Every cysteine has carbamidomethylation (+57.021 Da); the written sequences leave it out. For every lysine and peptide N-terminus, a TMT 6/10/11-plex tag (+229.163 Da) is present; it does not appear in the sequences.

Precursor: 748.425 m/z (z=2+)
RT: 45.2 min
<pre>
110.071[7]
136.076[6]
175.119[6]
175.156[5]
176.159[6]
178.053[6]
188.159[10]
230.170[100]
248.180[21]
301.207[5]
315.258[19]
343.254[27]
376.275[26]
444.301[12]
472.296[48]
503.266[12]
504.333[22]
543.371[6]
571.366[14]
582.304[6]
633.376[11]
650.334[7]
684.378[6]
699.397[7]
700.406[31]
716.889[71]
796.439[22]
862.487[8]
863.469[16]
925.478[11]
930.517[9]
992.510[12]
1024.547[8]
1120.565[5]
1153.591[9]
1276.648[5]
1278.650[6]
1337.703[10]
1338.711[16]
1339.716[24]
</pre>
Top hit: LEVEYEQK
Posterior probability: 99%
Competing matches: -
Modifications: only the fixed ones; Theoretical neutral mass: 1494.8336 Da; Cleavages seen: 7 of 7; Protein: WW domain-binding protein 11 (WBP11, Q9Y2W2); Residues: 110-117; Protein's organism: Homo sapiens; Residues the ladder does not order: none
Fragment ions:
<pre>
110.071[7] ?
136.076[6] imm(Y)
175.119[6] ?
175.156[5] ?
176.159[6] ?
178.053[6] ?
188.159[10] ?
230.170[100] whole tag
248.180[21] ?
301.207[5] ?
315.258[19] a1
343.254[27] b1
376.275[26] y1
444.301[12] a2
472.296[48] b2
503.266[12] ?
504.333[22] y2
543.371[6] a3
571.366[14] b3
582.304[6] ?
633.376[11] y3
650.334[7] ?
684.378[6] ?
699.397[7] ?
700.406[31] b4
716.889[71] ?
796.439[22] y4
862.487[8] ?
863.469[16] b5
925.478[11] y5
930.517[9] ?
992.510[12] b6
1024.547[8] y6
1120.565[5] b7
1153.591[9] y7
1276.648[5] ?
1278.650[6] ?
1337.703[10] ?
1338.711[16] ?
1339.716[24] ?
</pre>

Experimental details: The protease used was trypsin.